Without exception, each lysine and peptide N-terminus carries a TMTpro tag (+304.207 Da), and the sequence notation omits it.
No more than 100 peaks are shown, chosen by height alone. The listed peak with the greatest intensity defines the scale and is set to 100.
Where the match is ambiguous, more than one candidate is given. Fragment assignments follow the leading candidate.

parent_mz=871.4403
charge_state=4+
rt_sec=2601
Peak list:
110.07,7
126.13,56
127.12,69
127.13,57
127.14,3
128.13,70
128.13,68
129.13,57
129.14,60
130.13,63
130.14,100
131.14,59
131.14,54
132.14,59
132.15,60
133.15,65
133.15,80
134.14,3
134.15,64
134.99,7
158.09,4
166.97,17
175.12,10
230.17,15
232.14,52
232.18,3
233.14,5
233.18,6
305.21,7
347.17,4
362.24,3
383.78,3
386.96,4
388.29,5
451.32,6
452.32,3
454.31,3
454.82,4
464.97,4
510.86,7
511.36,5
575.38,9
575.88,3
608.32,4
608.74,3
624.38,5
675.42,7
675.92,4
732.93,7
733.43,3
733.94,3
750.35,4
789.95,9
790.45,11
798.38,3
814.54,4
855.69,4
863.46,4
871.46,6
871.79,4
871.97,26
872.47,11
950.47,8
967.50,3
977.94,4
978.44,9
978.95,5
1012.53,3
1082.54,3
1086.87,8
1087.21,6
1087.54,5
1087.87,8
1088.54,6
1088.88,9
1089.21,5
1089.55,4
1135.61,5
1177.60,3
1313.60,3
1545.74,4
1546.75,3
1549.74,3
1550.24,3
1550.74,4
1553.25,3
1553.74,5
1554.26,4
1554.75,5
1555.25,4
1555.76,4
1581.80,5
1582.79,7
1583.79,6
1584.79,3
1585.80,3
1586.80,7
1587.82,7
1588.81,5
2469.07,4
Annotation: 126.13 (reporter ion), 127.12 (reporter ion), 127.13 (reporter ion), 127.14 (reporter ion), 128.13 (reporter ion), 128.13 (reporter ion), 129.13 (reporter ion), 129.14 (reporter ion), 130.13 (reporter ion), 130.14 (reporter ion), 131.14 (reporter ion), 131.14 (reporter ion), 132.14 (reporter ion), 132.15 (reporter ion), 133.15 (reporter ion), 133.15 (reporter ion), 134.14 (reporter ion), 134.15 (reporter ion), 158.09 (y1-NH3), 175.12 (y1), 232.14 (y2), 233.14 (y2 isotope), 305.21 (intact tag), 347.17 (y3), 362.24 (b1), 454.31 (b3++), 454.82 (b3++ isotope), 510.86 (b4++), 511.36 (b4++ isotope), 575.38 (b5++), 575.88 (b5++ isotope), 675.42 (b7++), 675.92 (b7++ isotope), 732.93 (b8++), 733.43 (b8++ isotope), 733.94 (b8++ 2nd isotope), 750.35 (y6-NH3), 789.95 (b9++), 790.45 (b9++ isotope), 950.47 (y8-NH3), 967.50 (y8), 1177.60 (y10-NH3)
Proposed peptide: GKLIEAEDNM(+15.99)NCQMSNITVTYRDGR
Certainty: low
Close rivals: GKLIEAEDNMNCQM(+15.99)SNITVTYRDGR [low]
Species: Homo sapiens | Neutral mass: 3481.732 Da

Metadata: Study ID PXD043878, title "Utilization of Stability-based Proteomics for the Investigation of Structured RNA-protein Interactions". Material from Homo sapiens was analysed. Recorded for this sample: strain: LNCaP; material: nuclear lysate. Enzyme used for proteolysis: trypsin. Acquisition: HCD on Orbitrap Exploris 480.